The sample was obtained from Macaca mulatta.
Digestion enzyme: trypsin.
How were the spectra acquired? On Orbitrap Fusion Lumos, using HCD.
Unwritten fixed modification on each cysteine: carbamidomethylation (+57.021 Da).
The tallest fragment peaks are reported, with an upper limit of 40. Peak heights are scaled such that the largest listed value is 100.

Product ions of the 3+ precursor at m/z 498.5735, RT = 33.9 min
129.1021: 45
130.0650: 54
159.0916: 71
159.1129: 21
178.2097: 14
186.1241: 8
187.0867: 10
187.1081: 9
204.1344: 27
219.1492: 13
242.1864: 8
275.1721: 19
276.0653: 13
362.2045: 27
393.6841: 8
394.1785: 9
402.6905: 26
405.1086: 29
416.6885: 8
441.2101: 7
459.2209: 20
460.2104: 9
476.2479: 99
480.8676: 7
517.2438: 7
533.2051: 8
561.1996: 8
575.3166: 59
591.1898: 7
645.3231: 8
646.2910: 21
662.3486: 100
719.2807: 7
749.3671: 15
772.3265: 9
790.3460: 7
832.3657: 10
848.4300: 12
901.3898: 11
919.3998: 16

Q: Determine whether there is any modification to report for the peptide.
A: No, none to report.

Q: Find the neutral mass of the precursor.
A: 1492.699 Da, where the mass equals 3 times (m/z − 1.00728).

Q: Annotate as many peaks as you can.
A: 662.3486 y7; 476.2479 y5; 159.0916 imm(W); 575.3166 y6; 129.1021 y1-H2O; 405.1086 internal CDE; 204.1344 y2; 362.2045 y4; 646.2910 b5; 459.2209 y5-NH3; 275.1721 y3; 919.3998 b7; 276.0653 internal CD; 848.4300 y8; 901.3898 b7-H2O; 832.3657 b6; 187.1081 y2-NH3; 533.2051 internal KCDE; 416.6885 b6(2+); 645.3231 y7-NH3; 242.1864 b2; 186.1241 y2-H2O; 591.1898 internal CDEW; 517.2438 b4

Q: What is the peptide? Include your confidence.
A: LKCDEWSVNSAGK, 99%

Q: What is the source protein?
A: Serotransferrin (TF, F7DHR8), residues 372 to 384; number of other genes with the same peptide: 1.

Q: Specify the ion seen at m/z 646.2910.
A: The peak at m/z 646.2910 comes from b5, that is, the first 5 residues (LKCDE), charge 1+.

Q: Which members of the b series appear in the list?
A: b2, b4, b5, b6 and b7.

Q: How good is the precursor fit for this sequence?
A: Theoretical m/z 498.5733; mass error +0.4 ppm.